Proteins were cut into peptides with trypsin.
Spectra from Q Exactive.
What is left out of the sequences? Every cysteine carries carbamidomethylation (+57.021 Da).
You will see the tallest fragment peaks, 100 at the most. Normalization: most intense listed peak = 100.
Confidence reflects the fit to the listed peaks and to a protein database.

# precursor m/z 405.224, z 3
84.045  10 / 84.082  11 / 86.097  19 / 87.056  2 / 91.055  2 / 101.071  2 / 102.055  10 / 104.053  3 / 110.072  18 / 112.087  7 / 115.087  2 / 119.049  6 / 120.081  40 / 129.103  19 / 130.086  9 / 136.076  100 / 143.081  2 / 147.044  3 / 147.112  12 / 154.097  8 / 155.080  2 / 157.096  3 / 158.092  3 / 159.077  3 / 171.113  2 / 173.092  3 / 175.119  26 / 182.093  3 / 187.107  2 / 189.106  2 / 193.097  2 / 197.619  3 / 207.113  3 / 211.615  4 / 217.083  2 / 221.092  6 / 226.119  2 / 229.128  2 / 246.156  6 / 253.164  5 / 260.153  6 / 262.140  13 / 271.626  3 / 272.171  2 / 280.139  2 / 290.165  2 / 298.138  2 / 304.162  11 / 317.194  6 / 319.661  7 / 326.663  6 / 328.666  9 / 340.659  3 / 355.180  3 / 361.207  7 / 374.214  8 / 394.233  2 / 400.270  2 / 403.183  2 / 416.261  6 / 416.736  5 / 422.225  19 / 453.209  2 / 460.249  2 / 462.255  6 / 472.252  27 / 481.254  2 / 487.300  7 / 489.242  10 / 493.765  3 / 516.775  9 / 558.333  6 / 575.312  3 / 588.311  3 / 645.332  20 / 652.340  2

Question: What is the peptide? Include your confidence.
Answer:
1. RQHFSAAVAAR (near certain, 99%)

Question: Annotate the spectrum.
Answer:
84.045: imm(Q-NH3)
101.071: imm(Q)
110.072: imm(H)
112.087: imm(R-NH3)
120.081: imm(F)
158.092: y1-NH3
175.119: y1
211.615: b3++
229.128: y2-NH3
246.156: y2
317.194: y3
319.661: b5-H2O++
328.666: b5++
355.180: b6-H2O++
394.233: a3
416.261: y4
422.225: b3
487.300: y5
558.333: y6
Probable co-eluting peptide: YGVDQAR, 2+, precursor 404.70. Ions: b2 221.092, y3 374.214, y4 489.242, y5 588.311, y6 645.332